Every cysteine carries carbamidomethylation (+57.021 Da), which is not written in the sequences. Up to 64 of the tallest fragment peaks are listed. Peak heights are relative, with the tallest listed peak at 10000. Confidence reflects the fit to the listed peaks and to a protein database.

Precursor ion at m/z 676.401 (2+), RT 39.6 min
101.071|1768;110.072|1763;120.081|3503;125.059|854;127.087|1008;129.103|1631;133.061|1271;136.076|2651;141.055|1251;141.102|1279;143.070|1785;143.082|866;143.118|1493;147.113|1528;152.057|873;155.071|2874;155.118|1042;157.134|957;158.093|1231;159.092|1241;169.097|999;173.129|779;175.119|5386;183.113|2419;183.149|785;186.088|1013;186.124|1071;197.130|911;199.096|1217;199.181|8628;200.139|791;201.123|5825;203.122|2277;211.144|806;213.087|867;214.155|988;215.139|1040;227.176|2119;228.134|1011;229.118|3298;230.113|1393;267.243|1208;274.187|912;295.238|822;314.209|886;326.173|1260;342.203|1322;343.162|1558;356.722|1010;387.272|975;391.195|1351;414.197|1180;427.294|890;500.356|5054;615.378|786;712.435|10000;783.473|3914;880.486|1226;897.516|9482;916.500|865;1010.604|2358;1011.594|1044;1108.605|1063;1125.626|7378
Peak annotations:
AP-CO internal 141.10
y1-NH3 158.09
AP internal 169.10
y1 175.12
NA internal 186.09
a2 199.18
LN-CO internal 200.14
LD-CO internal 201.12
PD internal 213.09
b2 227.18
LN internal 228.13
LD internal 229.12
y2 274.19
a3 314.21
PDI internal 326.17
b3 342.20
DLN internal 343.16
y6++ 356.72
y3 387.27
DLNA internal 414.20
y4 500.36
y5 615.38
y6 712.44
y7 783.47
y8-NH3 880.49
y8 897.52
y9 1010.60
y10-NH3 1108.61
y10 1125.63
Putative peptide: LLDLNAPDIIVR
Confidence: 99%
Modifications: none | Elemental formula: C61H106N16O18 | Calculated monoisotopic mass: 1350.7871 Da | Measured neutral mass: 1350.787 Da

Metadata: Sample from Methylomonas sp. Sample details: strain: DH-1; material: cells; medium: nitrate mineral salts medium with 20% methane. Digestion protease: trypsin. Instrument: Q Exactive Plus, HCD.